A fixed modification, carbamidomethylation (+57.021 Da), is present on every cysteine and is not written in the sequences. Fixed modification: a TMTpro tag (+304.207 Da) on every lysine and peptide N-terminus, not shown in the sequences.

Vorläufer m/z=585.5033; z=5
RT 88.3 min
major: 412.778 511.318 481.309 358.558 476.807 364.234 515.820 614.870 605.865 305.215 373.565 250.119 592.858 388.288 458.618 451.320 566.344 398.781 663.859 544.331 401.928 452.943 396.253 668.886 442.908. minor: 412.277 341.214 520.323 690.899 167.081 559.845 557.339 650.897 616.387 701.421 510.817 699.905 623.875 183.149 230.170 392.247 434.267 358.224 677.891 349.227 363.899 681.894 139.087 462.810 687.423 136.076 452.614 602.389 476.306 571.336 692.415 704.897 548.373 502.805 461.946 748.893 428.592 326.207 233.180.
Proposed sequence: SKQS(+79.97)PIST(+79.97)PTS(+79.97)PGSLRK
Match probability: 0.85
Alternatives: SKQS(+79.97)PIS(+79.97)TPTS(+79.97)PGSLRK - 0.10
The doubt is over which residue is modified.
Chemical formula: C99[13C]21H209N26[15N]6O44P3 | Calculated monoisotopic mass: 2922.4840 Da | Precursor error: -1.3 ppm | Backbone bonds with an ion: 6 of 16 | Protein match: Neuronal migration protein doublecortin (DCX, O43602) | Position in protein: 329-345 | Protein's organism: Homo sapiens | Measured neutral mass: 2922.480 Da
Ion assignments (best match): 305.215 whole tag, 392.247 b1, 412.778 b2++, 442.908 y9+++, 451.320 y1, 476.807 b3++, 481.309 y6++, 511.318 b4-H3PO4++, 515.820 y7-H3PO4++, 559.845 b5-H3PO4++, 566.344 y8-H3PO4++, 614.870 y9-H3PO4++, 616.387 b6-H3PO4++, 663.859 y9++, 748.893 y11-H3PO4++

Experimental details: The sample analysed here came from Homo sapiens. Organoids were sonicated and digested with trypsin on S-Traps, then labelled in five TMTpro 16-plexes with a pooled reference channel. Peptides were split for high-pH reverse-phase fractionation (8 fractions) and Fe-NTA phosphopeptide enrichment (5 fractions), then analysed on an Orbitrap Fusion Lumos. Experimental condition: material: cortical organoids. Digestion: trypsin. Note that the data were acquired on Orbitrap Fusion Lumos with HCD fragmentation.